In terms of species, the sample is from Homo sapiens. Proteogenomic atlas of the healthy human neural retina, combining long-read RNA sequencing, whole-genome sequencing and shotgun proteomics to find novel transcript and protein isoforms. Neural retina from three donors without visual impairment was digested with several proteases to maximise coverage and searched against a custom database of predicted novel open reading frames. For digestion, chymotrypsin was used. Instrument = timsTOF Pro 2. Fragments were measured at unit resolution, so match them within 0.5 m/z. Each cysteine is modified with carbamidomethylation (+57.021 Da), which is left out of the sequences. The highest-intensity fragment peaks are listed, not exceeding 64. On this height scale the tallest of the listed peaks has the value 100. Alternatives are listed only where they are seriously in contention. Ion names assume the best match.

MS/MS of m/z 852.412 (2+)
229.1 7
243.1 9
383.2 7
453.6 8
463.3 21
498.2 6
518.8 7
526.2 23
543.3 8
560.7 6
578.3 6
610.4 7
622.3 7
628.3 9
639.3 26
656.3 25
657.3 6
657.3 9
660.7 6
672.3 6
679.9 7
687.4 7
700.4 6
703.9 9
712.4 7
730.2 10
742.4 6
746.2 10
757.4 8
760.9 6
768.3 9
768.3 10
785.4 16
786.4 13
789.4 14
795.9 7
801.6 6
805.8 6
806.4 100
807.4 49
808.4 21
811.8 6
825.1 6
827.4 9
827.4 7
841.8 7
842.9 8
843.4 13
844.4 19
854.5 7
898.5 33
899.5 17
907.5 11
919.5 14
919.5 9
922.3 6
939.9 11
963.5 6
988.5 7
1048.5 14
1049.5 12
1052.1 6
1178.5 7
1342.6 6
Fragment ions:
  463.3 y4+
  578.3 y5+
  806.4 y7+
  919.5 y8+
  1048.5 y9+
  543.3 b5+
  656.3 b6+
  785.4 b7+
  898.5 b8+
  1342.6 b12+
  789.4 y7-NH3+
  526.2 b5-NH3+
  639.3 b6-NH3+
  768.3 b7-NH3+
  628.3 a6+
  757.4 a7+
  843.4 prec-H2O++
  657.3 b6+ M+1
  807.4 y7+ M+1
  899.5 b8+ M+1
  1049.5 y9+ M+1
Best hit: GEIENIELPMDTKTN
Match probability: 99%
PTMs: none
Monoisotopic mass: 1702.8084 Da
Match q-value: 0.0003
Protein: Heterogeneous nuclear ribonucleoprotein D-like (HNRNPDL, O14979)
Position in protein: 257-271